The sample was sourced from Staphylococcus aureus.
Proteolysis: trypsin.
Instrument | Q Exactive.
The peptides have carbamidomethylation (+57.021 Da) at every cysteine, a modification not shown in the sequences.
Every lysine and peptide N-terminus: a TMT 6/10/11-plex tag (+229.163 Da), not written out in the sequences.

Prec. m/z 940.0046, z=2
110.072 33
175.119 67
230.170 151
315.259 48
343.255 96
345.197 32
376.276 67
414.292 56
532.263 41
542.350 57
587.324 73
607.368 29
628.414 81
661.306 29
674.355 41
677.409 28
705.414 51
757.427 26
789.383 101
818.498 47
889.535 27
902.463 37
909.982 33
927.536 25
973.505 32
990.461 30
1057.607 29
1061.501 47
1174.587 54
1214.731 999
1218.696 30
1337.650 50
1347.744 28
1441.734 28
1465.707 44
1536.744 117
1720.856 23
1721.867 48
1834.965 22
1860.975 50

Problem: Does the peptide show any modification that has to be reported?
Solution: No modification to report.

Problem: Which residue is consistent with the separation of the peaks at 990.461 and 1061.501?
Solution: They sit 71.040 apart, and that matches alanine (A) (residue mass 71.037).

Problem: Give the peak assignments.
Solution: imm(H) 110.072, y1+ 175.119, cleaved tag 230.170, a1+ 315.259, b1+ 343.255, b2+ 414.292, y4+ 532.263, b3+ 542.350, y5+ 661.306, b4+ 705.414, b5+ 818.498, b6+ 889.535, y8+ 990.461, y9+ 1061.501, y10+ 1174.587, b9+ 1218.696, y11+ 1337.650, b10+ 1347.744, y12+ 1465.707, y13+ 1536.744

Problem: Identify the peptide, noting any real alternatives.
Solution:
1. IAQYLATVEEYHGR: 90%

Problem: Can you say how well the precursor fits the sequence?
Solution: By calculation the m/z is 939.9992, which means an error of +5.7 ppm.